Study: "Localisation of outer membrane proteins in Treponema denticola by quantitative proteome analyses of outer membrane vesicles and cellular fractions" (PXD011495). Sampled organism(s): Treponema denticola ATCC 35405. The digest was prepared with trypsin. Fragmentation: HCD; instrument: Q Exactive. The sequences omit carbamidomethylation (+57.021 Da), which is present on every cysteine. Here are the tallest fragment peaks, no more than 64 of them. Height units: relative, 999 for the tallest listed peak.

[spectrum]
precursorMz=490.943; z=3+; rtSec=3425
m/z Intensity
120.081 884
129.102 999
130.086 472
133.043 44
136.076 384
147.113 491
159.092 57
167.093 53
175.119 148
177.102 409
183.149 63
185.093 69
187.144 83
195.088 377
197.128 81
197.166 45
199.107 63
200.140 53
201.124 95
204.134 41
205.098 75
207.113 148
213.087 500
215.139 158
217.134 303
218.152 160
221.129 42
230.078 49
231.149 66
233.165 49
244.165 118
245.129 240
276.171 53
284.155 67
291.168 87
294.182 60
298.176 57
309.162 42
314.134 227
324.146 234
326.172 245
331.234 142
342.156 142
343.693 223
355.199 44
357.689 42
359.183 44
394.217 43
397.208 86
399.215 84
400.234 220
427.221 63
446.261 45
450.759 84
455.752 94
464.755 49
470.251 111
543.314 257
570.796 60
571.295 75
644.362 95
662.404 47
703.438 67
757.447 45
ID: HGFKPFITPDIAK
Match confidence: secure, 99%
Modifications: none
Molecular formula: C71H107N17O17
Theoretical neutral mass: 1469.8031 Da
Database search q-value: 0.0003
Precursor neutral mass: 1469.807 Da
Identified fragments:
120.08 Imm-F
129.10 y1-H2O
130.09 y1-NH3
147.11 y1
167.09 a2
195.09 b2
200.14 y2-H2O
201.12 y2-NH3
218.15 y2
284.16 b5++
314.13 int. TPD
324.15 b3-H2O
326.17 int. PDI
331.23 y3
342.16 b3
357.69 b6++
397.21 int. PDIA
427.22 int. ITPD
446.26 y4
455.75 b8-H2O++
464.76 b8++
470.25 b4
543.31 y5
570.80 b10++
571.30 b10++ isotope
644.36 y6
757.45 y7